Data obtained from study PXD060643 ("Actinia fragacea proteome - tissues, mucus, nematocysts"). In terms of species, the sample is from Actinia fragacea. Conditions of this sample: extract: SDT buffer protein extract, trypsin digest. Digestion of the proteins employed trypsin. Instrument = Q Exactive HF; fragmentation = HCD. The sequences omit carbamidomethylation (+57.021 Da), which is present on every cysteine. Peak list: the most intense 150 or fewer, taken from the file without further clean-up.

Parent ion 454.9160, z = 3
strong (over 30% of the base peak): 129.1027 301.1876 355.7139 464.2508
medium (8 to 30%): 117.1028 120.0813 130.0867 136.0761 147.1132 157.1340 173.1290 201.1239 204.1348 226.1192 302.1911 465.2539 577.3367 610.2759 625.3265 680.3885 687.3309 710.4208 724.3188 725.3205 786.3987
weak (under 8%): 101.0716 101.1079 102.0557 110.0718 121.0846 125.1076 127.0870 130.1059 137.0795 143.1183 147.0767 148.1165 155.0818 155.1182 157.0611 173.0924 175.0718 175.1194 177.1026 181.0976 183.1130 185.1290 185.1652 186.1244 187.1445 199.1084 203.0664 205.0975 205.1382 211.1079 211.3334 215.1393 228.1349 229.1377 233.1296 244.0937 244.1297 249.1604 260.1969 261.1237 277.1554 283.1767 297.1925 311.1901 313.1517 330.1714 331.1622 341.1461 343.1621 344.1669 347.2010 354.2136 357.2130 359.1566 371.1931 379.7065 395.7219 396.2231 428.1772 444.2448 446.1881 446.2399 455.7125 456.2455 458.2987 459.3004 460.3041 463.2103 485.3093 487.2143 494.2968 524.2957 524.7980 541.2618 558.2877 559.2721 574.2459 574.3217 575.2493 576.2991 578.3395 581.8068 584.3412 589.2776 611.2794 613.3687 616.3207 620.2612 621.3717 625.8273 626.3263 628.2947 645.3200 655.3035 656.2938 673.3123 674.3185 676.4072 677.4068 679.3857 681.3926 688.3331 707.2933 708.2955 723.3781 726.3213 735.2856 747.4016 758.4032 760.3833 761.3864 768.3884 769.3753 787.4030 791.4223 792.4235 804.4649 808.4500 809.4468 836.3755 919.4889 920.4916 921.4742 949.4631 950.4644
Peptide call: LSDKDQVIYPGK
How sure: 0.99
Modifications: none | Calculated monoisotopic mass: 1361.7191 Da | Mass error: +5.2 ppm | Backbone bonds with an ion: 11 of 11 | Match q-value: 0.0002 | Source protein: Alanine--glyoxylate aminotransferase (LOC116301113, A0A6P8IH56) | Position in protein: 369-380 | Observed mass: 1361.726 Da
What each peak is: y3 at 301.1876, y1-18 at 129.1027, y4 at 464.2508, a2 at 173.1290, y2 at 204.1348, y1 at 147.1132, Imm-Y at 136.0761, b7 at 786.3987, y3 M+1 at 302.1911, b6 at 687.3309, b2 at 201.1239, y1-17 at 130.0867, y11(2+) at 625.3265, y4 M+1 at 465.2539, y5 at 577.3367, y11(2+) M+1 at 625.8273, y8 at 919.4889, y3-18 at 283.1767, int. SDKD at 446.1881, y9(2+) at 524.2957, int. QV at 228.1349, int. DQV at 343.1621, y2-18 at 186.1244, y6 at 676.4072, int. DK at 244.1297, y4-18 at 446.2399, int. PG at 155.0818, int. DQVI at 456.2455, b7 M+1 at 787.4030, int. DQ at 244.0937, y8 M+1 at 920.4916, int. YP-28 at 233.1296, b6 M+1 at 688.3331, y7 at 804.4649, b5 at 559.2721, y9(2+) M+1 at 524.7980, y5 M+1 at 578.3395, int. YP at 261.1237, int. IY-28 at 249.1604, Imm-Q at 101.0716, y10(2+) at 581.8068, a7 at 758.4032, b7-18 at 768.3884, b7-17 at 769.3753, y1-18 M+1 at 130.1059, int. SDK at 331.1622, int. DKD at 359.1566, int. QV M+1 at 229.1377, b5-18 at 541.2618, y2 M+1 at 205.1382, Imm-Y M+1 at 137.0795, int. SD-28 at 175.0718, int. SD at 203.0664, y1 M+1 at 148.1165, int. PG-28 at 127.0870, int. SDK-18 at 313.1517, Imm-K at 101.1079, int. DKDQ at 487.2143, y11-18(2+) at 616.3207, b2-18 at 183.1130, y11(2+) M+2 at 626.3263, y6 M+1 at 677.4068, int. IY at 277.1554, b4 at 444.2448, int. DQV M+1 at 344.1669